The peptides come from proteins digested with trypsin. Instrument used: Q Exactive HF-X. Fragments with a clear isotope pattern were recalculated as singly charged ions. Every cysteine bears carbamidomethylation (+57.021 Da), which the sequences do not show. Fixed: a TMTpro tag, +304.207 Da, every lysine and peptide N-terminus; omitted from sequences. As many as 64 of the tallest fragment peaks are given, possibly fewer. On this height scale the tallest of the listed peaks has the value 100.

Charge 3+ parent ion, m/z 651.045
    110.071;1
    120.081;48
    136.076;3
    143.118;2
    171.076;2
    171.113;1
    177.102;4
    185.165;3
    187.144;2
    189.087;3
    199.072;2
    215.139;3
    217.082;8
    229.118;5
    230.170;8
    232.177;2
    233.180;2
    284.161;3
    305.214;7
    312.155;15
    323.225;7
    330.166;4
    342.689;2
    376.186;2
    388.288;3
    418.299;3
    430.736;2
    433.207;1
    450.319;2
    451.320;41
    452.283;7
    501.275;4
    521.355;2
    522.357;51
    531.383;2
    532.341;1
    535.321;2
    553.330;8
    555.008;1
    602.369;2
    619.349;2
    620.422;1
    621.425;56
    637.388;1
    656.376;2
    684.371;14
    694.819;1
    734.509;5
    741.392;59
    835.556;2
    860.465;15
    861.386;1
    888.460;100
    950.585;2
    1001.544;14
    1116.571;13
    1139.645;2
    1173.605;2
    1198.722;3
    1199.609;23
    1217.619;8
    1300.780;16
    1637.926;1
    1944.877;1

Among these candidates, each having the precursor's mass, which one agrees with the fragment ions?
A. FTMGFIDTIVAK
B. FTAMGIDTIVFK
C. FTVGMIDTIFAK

Answer: A
Totals of matched b and y ions: 15 for A, 3 for B and 4 for C.

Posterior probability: 99%
Annotation:
  120.081 immonium F
  143.118 VA-CO internal
  171.113 VA internal
  187.144 TI-CO internal
  189.087 DT-CO internal
  199.072 DT-H2O internal
  215.139 TI internal
  217.082 DT internal
  229.118 ID internal
  305.214 whole tag
  312.155 IDT-H2O internal
  330.166 IDT internal
  376.186 FID internal
  433.207 GFID internal
  451.320 y1
  452.283 b1
  522.357 y2
  532.341 y7++
  535.321 b2-H2O
  553.330 b2
  621.425 y3
  656.376 a3
  684.371 b3
  734.509 y4
  741.392 b4
  835.556 y5
  860.465 a5
  888.460 b5
  950.585 y6
  1001.544 b6
  1116.571 b7
  1199.609 b8-H2O
  1217.619 b8